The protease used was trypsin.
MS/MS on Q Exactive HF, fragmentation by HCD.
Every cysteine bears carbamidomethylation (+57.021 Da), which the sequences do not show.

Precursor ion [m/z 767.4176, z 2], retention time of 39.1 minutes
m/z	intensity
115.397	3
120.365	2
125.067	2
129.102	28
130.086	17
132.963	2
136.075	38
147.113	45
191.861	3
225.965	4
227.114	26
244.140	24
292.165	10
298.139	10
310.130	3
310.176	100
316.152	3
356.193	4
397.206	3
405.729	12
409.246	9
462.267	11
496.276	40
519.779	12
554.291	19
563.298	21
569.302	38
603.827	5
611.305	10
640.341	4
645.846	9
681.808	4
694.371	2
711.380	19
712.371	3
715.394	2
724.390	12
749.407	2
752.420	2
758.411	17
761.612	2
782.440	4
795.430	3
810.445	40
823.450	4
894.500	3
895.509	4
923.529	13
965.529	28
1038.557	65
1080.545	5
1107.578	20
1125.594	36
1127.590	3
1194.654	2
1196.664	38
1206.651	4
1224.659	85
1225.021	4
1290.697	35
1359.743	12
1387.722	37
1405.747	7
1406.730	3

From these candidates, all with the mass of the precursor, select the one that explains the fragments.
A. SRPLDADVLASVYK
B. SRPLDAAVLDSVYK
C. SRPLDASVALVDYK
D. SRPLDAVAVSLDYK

B. Matches (b and y ions) = 19 for A, 28 for B, 13 for C and 17 for D.

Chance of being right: 99%
Fragment ions: y1 +K at 147.113, y2 +Y at 310.176, y3 +V at 409.246, y4 +S at 496.276, y5 +D at 611.305, y6 +L at 724.390, y7 +V at 823.450, y8 +A at 894.500, y9 +A at 965.529, y10 +D at 1080.545, y12 +PL at 1290.697, y12^2 at 645.846, b2 +SR at 244.140, b5 +PLD at 569.302, b6 +A at 640.341, b7 +A at 711.380, b7^2 at 356.193, b8 +V at 810.445, b8^2 at 405.729, b9 +L at 923.529, b9^2 at 462.267, b10 +D at 1038.557, b10^2 at 519.779, b11 +S at 1125.594, b11^2 at 563.298, b12 +V at 1224.659, b13 +Y at 1387.722, b13^2 at 694.371, y1-H2O at 129.102, y1-NH3 at 130.086, y2-H2O at 292.165, y13-NH3^2 at 715.394, b2-NH3 at 227.114, b11-H2O at 1107.578, b11-H2O^2 at 554.291, b12-H2O at 1206.651, b12-H2O^2 at 603.827, a12 at 1196.664, precursor-H2O^2 at 758.411, internal LDS-H2O at 298.139, internal LDS at 316.152, internal PLDA at 397.206, immonium Y at 136.075, y8 isotope at 895.509